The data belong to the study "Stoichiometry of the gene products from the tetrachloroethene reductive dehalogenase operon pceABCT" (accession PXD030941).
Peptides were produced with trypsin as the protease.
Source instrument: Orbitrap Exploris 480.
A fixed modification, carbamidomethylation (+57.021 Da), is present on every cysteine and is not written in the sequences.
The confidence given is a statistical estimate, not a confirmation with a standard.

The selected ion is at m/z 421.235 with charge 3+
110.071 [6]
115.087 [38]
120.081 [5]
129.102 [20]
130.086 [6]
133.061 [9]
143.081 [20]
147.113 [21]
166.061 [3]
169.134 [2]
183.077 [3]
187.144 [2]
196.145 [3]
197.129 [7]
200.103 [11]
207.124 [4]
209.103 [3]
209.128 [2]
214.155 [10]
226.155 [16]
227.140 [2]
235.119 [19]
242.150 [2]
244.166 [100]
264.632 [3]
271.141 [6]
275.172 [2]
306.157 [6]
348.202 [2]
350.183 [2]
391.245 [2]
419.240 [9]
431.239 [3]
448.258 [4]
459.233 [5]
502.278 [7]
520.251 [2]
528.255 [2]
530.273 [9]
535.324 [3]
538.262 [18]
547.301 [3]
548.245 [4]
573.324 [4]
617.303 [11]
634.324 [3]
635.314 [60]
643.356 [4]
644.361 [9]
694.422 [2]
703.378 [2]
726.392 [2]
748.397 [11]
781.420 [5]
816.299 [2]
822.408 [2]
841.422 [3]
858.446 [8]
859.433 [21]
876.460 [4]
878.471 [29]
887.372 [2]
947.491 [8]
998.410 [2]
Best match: AAQLPHALTDPK
Probability correct: 0.99
PTMs: none; Molecular formula: C56H92N16O17; Calculated monoisotopic mass: 1260.6826 Da; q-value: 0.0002; Precursor neutral mass: 1260.683 Da; Cleavage: one end was not made by the enzyme
Identified fragments:
  147.11 y1
  244.17 y2
  573.32 y5
  644.36 y6
  781.42 y7
  878.47 y8
  143.08 b2
  271.14 b3
  129.10 y1-H2O
  130.09 y1-NH3
  226.16 y2-H2O
  227.14 y2-NH3
  115.09 a2
  200.10 int AQ
  207.12 int PH-CO
  209.10 int HA
  214.16 int QL-CO
  235.12 int PH
  242.15 int QL
  306.16 int PHA
  348.20 int LPH
  419.24 int LPHA
  635.31 int PHALTD
  110.07 imm. H